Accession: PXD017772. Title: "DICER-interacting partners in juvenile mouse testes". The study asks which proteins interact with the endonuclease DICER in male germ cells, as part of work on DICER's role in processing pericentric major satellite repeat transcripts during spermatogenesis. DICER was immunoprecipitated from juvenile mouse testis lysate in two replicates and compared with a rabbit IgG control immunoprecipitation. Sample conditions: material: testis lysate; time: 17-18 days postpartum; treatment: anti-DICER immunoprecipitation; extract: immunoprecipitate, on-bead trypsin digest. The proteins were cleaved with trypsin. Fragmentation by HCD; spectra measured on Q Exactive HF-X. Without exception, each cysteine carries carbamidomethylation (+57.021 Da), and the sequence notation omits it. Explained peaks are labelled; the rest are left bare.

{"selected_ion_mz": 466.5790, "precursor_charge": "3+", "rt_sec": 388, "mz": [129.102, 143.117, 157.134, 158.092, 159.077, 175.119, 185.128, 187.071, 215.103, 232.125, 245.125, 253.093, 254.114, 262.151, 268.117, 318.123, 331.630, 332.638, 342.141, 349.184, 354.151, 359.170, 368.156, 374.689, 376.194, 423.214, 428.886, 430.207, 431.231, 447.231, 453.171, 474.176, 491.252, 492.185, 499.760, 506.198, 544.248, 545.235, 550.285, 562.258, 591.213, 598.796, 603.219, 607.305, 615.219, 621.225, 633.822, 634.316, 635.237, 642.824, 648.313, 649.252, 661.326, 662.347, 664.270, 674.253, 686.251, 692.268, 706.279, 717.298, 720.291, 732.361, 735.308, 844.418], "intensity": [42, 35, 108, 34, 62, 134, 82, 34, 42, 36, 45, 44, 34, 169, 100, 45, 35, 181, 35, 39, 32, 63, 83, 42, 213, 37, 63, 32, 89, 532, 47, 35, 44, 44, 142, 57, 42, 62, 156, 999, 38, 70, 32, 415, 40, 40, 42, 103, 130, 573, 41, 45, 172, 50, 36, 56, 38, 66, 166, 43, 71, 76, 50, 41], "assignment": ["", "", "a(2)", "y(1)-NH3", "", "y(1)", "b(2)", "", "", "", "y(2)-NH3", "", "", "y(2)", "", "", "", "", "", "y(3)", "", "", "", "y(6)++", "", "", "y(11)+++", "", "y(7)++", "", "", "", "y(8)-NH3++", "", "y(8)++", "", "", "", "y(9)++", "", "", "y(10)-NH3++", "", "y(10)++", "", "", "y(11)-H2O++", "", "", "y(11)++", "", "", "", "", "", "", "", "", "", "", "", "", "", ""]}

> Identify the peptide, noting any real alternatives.
#1 IANTHLNRESSR - very high